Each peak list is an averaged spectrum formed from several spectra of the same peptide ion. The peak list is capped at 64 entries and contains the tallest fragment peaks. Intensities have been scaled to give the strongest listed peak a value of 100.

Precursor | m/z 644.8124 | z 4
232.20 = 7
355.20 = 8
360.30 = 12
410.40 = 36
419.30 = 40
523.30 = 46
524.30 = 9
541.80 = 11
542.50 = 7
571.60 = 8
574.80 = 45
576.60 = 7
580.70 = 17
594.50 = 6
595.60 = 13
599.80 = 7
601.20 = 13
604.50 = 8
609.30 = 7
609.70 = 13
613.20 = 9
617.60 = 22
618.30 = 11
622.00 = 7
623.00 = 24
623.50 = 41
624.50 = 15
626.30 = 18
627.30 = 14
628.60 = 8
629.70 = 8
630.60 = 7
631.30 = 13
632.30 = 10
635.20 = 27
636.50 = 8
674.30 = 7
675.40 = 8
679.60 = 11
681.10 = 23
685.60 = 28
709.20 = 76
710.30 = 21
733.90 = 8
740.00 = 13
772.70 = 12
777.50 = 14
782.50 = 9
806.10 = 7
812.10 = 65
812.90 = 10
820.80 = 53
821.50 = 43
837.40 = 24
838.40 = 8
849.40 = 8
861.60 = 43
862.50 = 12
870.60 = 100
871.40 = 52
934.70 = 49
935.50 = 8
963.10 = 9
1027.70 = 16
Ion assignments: 232.20 [y2]; 360.30 [y3]; 523.30 [y4]; 709.20 [y6]; 355.20 [y6++]; 837.40 [y7]; 419.30 [y7++]; 675.40 [b12++]; 777.50 [b14++]; 820.80 [b15++]; 870.60 [b16++]; 934.70 [b17++]; 623.50 [b17+++]; 963.10 [b18++]; 1027.70 [b19++]; 685.60 [b19+++]; 740.00 [b20+++]; 782.50 [b21+++]; 635.20 [y5-NH3]; 812.10 [b15-H2O++]; 861.60 [b16-H2O++]; 524.30 [y4 isotope]; 710.30 [y6 isotope]; 838.40 [y7 isotope]
Call: STQTVAVHHPQYGFSVQGEYQGR
Posterior probability: 0.90
PTMs: none
Chemical formula: C113H166N34O36
Calculated monoisotopic mass: 2575.2204 Da
Explained intensity: 56%
Bond coverage: 9 of 22
Order not fixed by the main ion series: S1-Y12, G13-F14, G22-R23

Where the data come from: The sample was sourced from Rattus norvegicus. Fragmentation technique: CID. Low-resolution MS/MS; allow 0.5 m/z on fragment masses.